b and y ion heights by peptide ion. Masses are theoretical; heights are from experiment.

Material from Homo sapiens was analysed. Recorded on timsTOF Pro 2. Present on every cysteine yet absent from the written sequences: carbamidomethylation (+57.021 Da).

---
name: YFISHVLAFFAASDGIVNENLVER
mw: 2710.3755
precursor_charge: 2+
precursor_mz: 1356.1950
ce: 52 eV
msms:
  - x: 403.23
    intensity: 71
    ann: "y3"
  - x: 424.22
    intensity: 100
    ann: "b3"
  - x: 648.31
    intensity: 58
    ann: "b5"
  - x: 747.38
    intensity: 71
    ann: "b6"
  - x: 759.40
    intensity: 88
    ann: "y6"
  - x: 860.47
    intensity: 52
    ann: "b7"
  - x: 931.50
    intensity: 56
    ann: "b8"
  - x: 972.51
    intensity: 40
    ann: "y8"
  - x: 1142.62
    intensity: 67
    ann: "y10"
  - x: 1486.75
    intensity: 40
    ann: "y14"

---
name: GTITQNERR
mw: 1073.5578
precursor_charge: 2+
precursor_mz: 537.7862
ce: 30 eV
msms:
  - x: 331.22
    intensity: 82
    ann: "y2"
  - x: 373.21
    intensity: 78
    ann: "b4"
  - x: 460.26
    intensity: 67
    ann: "y3"
  - x: 574.31
    intensity: 47
    ann: "y4"
  - x: 615.31
    intensity: 82
    ann: "b6"
  - x: 702.36
    intensity: 43
    ann: "y5"
  - x: 803.41
    intensity: 100
    ann: "y6"
  - x: 900.45
    intensity: 51
    ann: "b8"
  - x: 916.50
    intensity: 11
    ann: "y7"

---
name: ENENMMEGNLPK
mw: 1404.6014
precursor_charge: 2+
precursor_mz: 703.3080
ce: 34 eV
msms:
  - x: 244.17
    intensity: 53
    ann: "y2"
  - x: 357.25
    intensity: 10
    ann: "y3"
  - x: 471.29
    intensity: 67
    ann: "y4"
  - x: 528.31
    intensity: 46
    ann: "y5"
  - x: 618.22
    intensity: 33
    ann: "b5"
  - x: 657.36
    intensity: 30
    ann: "y6"
  - x: 749.26
    intensity: 30
    ann: "b6"
  - x: 788.40
    intensity: 100
    ann: "y7"
  - x: 919.44
    intensity: 43
    ann: "y8"
  - x: 1033.48
    intensity: 45
    ann: "y9"
  - x: 1162.52
    intensity: 17
    ann: "y10"

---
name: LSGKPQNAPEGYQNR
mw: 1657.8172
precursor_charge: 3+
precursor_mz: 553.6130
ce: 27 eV
msms:
  - x: 289.16
    intensity: 39
    ann: "y2"
  - x: 398.72
    intensity: 26
    ann: "b8(2+)"
  - x: 417.22
    intensity: 29
    ann: "y3"
  - x: 432.20
    intensity: 100
    ann: "y7(2+)"
  - x: 580.28
    intensity: 23
    ann: "y4"
  - x: 611.35
    intensity: 19
    ann: "b6"
  - x: 637.30
    intensity: 25
    ann: "y11(2+)"
  - x: 637.31
    intensity: 49
    ann: "y5"
  - x: 725.39
    intensity: 23
    ann: "b7"
  - x: 729.86
    intensity: 38
    ann: "y13(2+)"
  - x: 766.35
    intensity: 55
    ann: "y6"
  - x: 773.37
    intensity: 35
    ann: "y14(2+)"
  - x: 796.43
    intensity: 37
    ann: "b8"
  - x: 863.40
    intensity: 49
    ann: "y7"
  - x: 934.44
    intensity: 20
    ann: "y8"
  - x: 1048.48
    intensity: 22
    ann: "y9"
  - x: 1176.54
    intensity: 29
    ann: "y10"
  - x: 1273.59
    intensity: 27
    ann: "y11"

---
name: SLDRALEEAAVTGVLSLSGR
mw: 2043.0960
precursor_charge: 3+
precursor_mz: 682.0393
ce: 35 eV
msms:
  - x: 319.17
    intensity: 82
    ann: "y3"
  - x: 457.73
    intensity: 75
    ann: "b8(2+)"
  - x: 472.25
    intensity: 14
    ann: "b4"
  - x: 493.25
    intensity: 81
    ann: "b9(2+)"
  - x: 519.29
    intensity: 100
    ann: "y5"
  - x: 528.77
    intensity: 51
    ann: "b10(2+)"
  - x: 628.83
    intensity: 82
    ann: "b12(2+)"
  - x: 632.37
    intensity: 44
    ann: "y6"
  - x: 656.37
    intensity: 57
    ann: "b6"
  - x: 731.44
    intensity: 46
    ann: "y7"
  - x: 785.42
    intensity: 31
    ann: "b7"
  - x: 788.46
    intensity: 53
    ann: "y8"
  - x: 889.51
    intensity: 85
    ann: "y9"
  - x: 914.46
    intensity: 46
    ann: "b8"
  - x: 985.49
    intensity: 71
    ann: "b9"
  - x: 988.58
    intensity: 28
    ann: "y10"
  - x: 1056.53
    intensity: 51
    ann: "b10"
  - x: 1155.60
    intensity: 37
    ann: "b11"
  - x: 1313.67
    intensity: 26
    ann: "b13"